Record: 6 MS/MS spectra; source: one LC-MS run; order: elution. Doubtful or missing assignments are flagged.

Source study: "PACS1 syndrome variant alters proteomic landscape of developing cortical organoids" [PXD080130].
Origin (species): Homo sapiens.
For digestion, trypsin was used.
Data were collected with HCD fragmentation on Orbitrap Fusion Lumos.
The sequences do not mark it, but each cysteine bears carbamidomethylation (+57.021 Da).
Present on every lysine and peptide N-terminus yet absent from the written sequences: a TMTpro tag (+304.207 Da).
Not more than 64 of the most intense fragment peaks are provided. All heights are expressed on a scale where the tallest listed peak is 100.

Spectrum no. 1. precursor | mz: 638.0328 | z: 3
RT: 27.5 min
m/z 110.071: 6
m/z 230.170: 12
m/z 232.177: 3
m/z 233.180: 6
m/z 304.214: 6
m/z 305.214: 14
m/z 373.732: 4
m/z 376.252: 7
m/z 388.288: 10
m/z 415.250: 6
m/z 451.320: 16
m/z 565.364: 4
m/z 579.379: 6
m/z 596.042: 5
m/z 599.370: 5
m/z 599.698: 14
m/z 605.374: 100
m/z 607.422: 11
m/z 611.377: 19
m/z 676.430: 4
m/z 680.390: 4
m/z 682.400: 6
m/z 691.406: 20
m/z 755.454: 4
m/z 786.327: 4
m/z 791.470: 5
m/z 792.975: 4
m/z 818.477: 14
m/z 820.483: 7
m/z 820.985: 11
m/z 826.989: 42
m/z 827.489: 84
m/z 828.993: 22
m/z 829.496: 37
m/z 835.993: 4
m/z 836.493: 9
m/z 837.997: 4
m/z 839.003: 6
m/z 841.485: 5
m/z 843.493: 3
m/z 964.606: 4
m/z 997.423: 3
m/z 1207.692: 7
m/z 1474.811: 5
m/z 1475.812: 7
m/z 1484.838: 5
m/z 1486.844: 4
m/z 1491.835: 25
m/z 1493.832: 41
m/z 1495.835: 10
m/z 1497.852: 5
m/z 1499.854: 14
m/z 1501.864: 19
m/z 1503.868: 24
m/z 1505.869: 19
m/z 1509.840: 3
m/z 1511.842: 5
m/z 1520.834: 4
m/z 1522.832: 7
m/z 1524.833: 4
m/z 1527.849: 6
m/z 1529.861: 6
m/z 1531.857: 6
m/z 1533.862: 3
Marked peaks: 605.374 -> parent-H3PO4^3+, 451.320 -> y1, 305.214 -> cleaved tag, 607.422 -> y2, 376.252 -> b1, 1207.692 -> b6-H3PO4, 682.400 -> b7-H3PO4^2+, 304.214 -> y2^2+, 676.430 -> y6-H3PO4^2+, 964.606 -> b4-H3PO4
Likeliest peptide: ASKS[+79.9663]QDRK
Certainty: moderate
Close rivals: AS[+79.9663]KSQDRK (very weak)
Same sequence; the site is what is uncertain.
Protein: Scaffold attachment factor B1 (SAFB, Q15424)

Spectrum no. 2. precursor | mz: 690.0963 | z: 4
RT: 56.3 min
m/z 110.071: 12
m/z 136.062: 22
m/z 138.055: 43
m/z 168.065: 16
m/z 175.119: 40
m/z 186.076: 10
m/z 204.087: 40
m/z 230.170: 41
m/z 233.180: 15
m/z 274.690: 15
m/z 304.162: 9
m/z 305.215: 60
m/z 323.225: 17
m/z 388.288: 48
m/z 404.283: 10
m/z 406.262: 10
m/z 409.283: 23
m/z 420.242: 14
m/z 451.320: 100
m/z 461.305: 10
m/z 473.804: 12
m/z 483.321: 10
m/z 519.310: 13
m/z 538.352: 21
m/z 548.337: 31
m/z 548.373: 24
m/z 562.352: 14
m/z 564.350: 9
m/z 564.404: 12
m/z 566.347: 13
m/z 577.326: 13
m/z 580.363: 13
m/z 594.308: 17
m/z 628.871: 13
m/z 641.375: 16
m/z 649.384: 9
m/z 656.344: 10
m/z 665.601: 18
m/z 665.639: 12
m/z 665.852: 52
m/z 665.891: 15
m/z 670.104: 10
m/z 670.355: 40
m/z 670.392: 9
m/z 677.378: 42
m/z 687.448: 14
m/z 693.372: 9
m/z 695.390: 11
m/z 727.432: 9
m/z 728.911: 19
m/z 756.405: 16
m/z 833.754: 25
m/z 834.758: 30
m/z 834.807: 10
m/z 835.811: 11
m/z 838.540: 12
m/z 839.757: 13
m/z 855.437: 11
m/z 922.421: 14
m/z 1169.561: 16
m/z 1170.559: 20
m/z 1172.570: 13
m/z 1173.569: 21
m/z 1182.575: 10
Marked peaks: 305.215 -> cleaved tag, 665.852 -> parent-H3PO4^4+ isotope, 175.119 -> y1, 409.283 -> y4^2+, 665.601 -> parent-H3PO4^4+, 756.405 -> y10^2+, 687.448 -> y3-NH3, 473.804 -> y5^2+, 855.437 -> y12-H3PO4^2+, 406.262 -> b1, 693.372 -> b4
Likeliest peptide: TASETRS[+79.9663]EGSEYEEIPKR
Certainty: weak
Close rivals: TASET[+79.9663]RSEGSEYEEIPKR (very weak); TASETRSEGSEY[+79.9663]EEIPKR (very weak); TASETRSEGS[+79.9663]EYEEIPKR (very weak)
Same sequence; the site is what is uncertain.
Protein: Protein PRRC2A (PRRC2A, P48634)

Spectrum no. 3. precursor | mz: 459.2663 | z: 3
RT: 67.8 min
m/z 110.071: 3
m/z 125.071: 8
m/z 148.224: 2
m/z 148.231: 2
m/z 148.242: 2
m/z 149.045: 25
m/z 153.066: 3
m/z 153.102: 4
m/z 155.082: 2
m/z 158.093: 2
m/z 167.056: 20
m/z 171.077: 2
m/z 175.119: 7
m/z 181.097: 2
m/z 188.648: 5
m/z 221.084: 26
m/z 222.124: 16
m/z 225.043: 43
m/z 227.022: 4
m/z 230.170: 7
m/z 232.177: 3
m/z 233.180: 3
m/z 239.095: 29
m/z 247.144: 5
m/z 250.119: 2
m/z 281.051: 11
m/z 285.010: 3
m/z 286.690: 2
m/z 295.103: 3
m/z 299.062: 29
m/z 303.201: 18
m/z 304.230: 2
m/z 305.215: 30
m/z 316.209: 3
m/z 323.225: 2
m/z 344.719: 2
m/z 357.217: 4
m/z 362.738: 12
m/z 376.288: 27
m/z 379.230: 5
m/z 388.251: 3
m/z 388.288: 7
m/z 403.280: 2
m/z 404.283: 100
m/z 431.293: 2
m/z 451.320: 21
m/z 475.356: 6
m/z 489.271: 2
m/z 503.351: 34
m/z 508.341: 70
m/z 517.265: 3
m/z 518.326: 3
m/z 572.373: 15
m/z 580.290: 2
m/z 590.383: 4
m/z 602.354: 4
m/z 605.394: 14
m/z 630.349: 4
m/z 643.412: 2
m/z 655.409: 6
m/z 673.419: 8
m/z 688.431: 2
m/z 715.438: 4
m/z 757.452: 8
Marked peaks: 404.283 -> b1, 508.341 -> y2, 503.351 -> b2, 305.215 -> cleaved tag, 376.288 -> a1, 451.320 -> y1, 303.201 -> y3^2+, 572.373 -> b3-H2O, 605.394 -> y3, 673.419 -> b4-H3PO4, 475.356 -> a2, 590.383 -> b3, 344.719 -> y4-H3PO4^2+, 155.082 -> internal PG, 688.431 -> y4-H3PO4
Likeliest peptide: VVST[+79.9663]PGK
Certainty: strong
Close rivals: VVS[+79.9663]TPGK (very weak)
Same sequence; the site is what is uncertain.
Elemental formula: C46[13C]14H105N10[15N]4O19P
Precursor error: +0.1 ppm
Explained intensity: 50%
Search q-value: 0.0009
Protein: G protein-regulated inducer of neurite outgrowth 1 (GPRIN1, Q7Z2K8)

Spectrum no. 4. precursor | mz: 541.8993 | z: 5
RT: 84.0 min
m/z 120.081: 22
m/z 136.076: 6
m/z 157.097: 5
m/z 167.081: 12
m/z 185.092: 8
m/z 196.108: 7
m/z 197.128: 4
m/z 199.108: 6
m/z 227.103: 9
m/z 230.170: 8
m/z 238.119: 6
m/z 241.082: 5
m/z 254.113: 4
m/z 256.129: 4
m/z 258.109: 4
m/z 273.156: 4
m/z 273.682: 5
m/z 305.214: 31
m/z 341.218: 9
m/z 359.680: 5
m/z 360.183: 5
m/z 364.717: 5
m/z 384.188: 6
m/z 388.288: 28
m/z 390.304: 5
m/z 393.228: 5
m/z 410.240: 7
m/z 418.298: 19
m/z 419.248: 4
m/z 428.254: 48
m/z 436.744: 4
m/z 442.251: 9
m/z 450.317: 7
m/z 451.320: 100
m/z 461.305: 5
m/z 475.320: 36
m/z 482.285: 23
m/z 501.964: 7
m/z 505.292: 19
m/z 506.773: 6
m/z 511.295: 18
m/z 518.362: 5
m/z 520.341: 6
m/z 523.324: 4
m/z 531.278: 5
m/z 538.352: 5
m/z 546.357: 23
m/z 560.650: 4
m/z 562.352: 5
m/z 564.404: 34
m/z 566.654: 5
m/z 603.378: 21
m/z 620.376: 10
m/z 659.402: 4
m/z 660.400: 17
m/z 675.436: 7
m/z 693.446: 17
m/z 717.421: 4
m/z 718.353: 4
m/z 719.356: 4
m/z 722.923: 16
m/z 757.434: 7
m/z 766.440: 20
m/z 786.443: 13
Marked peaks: 451.320 -> y1, 475.320 -> b2, 564.404 -> y2, 305.214 -> cleaved tag, 546.357 -> b3, 603.378 -> b4, 766.440 -> b11-H3PO4^2+, 418.298 -> b1, 693.446 -> y3, 660.400 -> b5, 722.923 -> b10-H3PO4^2+, 786.443 -> b7-H3PO4, 167.081 -> internal SP-H2O, 227.103 -> internal PE, 185.092 -> internal SP, 675.436 -> y3-H2O, 384.188 -> internal PSAQ, 199.108 -> internal PE-CO, 238.119 -> internal PSA-H2O, 520.341 -> internal KS, 518.362 -> a3, 157.097 -> internal SP-CO, 390.304 -> a1, 562.352 -> internal EK, 717.421 -> b6, 256.129 -> internal PSA, 258.109 -> internal QE, 659.402 -> internal PEK
Likeliest peptide: LGAGGGS[+79.9663]PEKSPSAQELK
Certainty: very strong
Elemental formula: C96[13C]21H197N24[15N]6O39P
Precursor error: -0.6 ppm
Explained intensity: 58%
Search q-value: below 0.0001
Protein: E3 ubiquitin-protein ligase CHIP (STUB1, Q9UNE7)

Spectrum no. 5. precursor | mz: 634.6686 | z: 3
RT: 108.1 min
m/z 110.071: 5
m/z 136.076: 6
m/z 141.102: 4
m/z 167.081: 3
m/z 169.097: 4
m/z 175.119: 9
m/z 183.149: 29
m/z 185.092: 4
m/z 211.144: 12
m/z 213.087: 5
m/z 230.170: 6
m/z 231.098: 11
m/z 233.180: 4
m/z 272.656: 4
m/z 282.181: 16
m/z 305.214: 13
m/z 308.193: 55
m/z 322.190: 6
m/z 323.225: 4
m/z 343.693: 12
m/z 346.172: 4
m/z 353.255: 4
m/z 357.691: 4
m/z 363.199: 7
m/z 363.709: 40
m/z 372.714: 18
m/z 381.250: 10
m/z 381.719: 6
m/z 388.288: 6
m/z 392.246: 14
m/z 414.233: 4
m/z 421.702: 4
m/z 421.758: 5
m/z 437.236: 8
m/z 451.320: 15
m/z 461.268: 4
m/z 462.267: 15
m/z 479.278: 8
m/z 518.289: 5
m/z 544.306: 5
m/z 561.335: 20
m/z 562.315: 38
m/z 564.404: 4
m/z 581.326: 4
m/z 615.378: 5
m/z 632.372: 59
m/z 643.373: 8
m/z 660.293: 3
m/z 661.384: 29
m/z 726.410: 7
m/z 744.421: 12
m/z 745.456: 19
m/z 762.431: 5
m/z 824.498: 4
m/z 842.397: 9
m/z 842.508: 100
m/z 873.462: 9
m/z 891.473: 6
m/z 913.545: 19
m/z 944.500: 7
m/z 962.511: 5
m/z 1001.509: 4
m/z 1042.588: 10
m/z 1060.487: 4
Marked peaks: 842.508 -> y8, 632.372 -> y6, 562.315 -> b3-H3PO4, 183.149 -> internal PI-CO, 661.384 -> b4-H3PO4, 561.335 -> y5, 913.545 -> y9, 745.456 -> y7, 282.181 -> internal API, 462.267 -> y4, 392.246 -> b1, 305.214 -> cleaved tag, 211.144 -> internal PI, 231.098 -> internal TE, 381.250 -> internal PIAV, 1042.588 -> y10, 842.397 -> b5-H2O, 175.119 -> y1, 479.278 -> b2, 363.199 -> y3, 891.473 -> b6-H3PO4, 544.306 -> y5-NH3, 213.087 -> internal TE-H2O, 962.511 -> b7-H3PO4, 421.758 -> y8^2+, 762.431 -> b5-H3PO4, 1060.487 -> b7, 824.498 -> y8-H2O, 141.102 -> internal AP-CO, 461.268 -> b2-H2O, 346.172 -> y3-NH3, 169.097 -> internal AP, 272.656 -> y5-NH3^2+, 660.293 -> b3
Likeliest peptide: SST[+79.9663]VTEAPIAVVTSR
Certainty: strong
Elemental formula: C72[13C]7H138N19[15N]2O30P
Precursor error: +0.4 ppm
Explained intensity: 65%
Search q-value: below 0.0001
Protein: Serine/threonine-protein kinase Nek9 (NEK9, Q8TD19)

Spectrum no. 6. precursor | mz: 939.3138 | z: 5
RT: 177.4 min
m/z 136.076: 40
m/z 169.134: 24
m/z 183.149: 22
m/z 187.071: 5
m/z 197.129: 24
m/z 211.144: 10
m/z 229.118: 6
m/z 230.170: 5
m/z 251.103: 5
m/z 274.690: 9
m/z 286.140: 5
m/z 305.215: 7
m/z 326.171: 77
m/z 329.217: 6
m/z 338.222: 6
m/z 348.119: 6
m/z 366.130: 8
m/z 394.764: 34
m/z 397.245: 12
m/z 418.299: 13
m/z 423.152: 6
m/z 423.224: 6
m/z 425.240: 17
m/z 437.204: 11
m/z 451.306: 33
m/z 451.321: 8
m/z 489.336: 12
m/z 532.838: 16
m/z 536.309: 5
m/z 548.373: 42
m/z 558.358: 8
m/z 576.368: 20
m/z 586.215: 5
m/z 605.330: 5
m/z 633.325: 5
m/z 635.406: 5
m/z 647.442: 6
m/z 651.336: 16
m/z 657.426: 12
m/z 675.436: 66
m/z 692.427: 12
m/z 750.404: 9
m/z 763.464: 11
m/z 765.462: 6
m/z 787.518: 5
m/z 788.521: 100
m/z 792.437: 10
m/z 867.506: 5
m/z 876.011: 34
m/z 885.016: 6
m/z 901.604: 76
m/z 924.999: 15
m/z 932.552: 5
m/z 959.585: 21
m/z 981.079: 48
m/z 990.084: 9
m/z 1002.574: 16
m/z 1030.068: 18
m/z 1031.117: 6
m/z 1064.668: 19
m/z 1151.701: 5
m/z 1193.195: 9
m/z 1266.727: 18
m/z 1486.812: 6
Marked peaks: 788.521 -> b5, 326.171 -> internal EVP, 901.604 -> b6, 675.436 -> b4, 981.079 -> y17-H3PO4^2+, 548.373 -> y2, 136.076 -> imm. Y, 876.011 -> y15-H3PO4^2+, 169.134 -> internal VP-CO, 197.129 -> internal VP, 183.149 -> internal PL-CO, 959.585 -> y7, 576.368 -> b3, 1064.668 -> b7, 1030.068 -> y17^2+, 1266.727 -> b9, 425.240 -> internal EVPV, 651.336 -> internal PVEPLD, 924.999 -> y15^2+, 418.299 -> b1, 692.427 -> y4, 489.336 -> b2, 657.426 -> b4-H2O, 763.464 -> y5, 211.144 -> internal PL, 1193.195 -> y21-H3PO4^2+, 274.690 -> y2^2+, 451.321 -> y1, 366.130 -> internal YSD, 558.358 -> b3-H2O, 305.215 -> cleaved tag, 647.442 -> a4, 348.119 -> internal YSD-H2O, 1486.812 -> b11, 423.152 -> internal SDYG, 229.118 -> internal EV, 423.224 -> internal PVEP, 635.406 -> y3, 286.140 -> internal GEV, 187.071 -> internal GE, 1151.701 -> b8, 932.552 -> y16-H3PO4^2+, 251.103 -> internal YS, 536.309 -> internal PVEPL
Likeliest peptide: LASVLLYSDYGIGEVPVEPLDVPLPSTIRPAS[+79.9663]PVAGSPK
Certainty: strong
Close rivals: LASVLLYSDYGIGEVPVEPLDVPLPS[+79.9663]TIRPASPVAGSPK (very weak)
Same sequence; the site is what is uncertain.
Elemental formula: C200[13C]14H346N45[15N]4O65P
Precursor error: -0.8 ppm
Explained intensity: 81%
Protein: Bifunctional coenzyme A synthase (COASY, Q13057)